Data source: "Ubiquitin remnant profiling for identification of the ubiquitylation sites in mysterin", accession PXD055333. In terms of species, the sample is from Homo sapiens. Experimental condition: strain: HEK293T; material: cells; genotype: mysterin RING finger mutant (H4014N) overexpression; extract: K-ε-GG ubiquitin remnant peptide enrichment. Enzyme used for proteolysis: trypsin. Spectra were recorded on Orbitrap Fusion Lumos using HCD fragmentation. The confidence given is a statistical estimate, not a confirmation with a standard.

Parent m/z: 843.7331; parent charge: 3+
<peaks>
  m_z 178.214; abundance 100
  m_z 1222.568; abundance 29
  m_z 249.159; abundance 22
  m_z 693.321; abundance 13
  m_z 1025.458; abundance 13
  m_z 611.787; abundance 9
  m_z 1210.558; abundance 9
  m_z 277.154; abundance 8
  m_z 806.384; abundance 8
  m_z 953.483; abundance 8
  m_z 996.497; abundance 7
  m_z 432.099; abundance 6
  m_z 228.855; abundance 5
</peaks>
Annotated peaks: y11 at 1222.568, a2 at 249.159, y6 at 693.321, y11^2 at 611.787, b2 at 277.154, y7 at 806.384, y8 at 953.483
Potential peptides:
* YIETLAK(+114.04)QMDPGDFINSSETR (prob. 0.90)
Monoisotopic mass: 2528.1853 Da
Protein: CLIP-associating protein 2 (CLASP2, O75122)
Protein positions: 799-819
Measured neutral mass: 2528.177 Da
Order not fixed by the main ion series: Y1-I2, E3-D10, P11-D13, N16-R21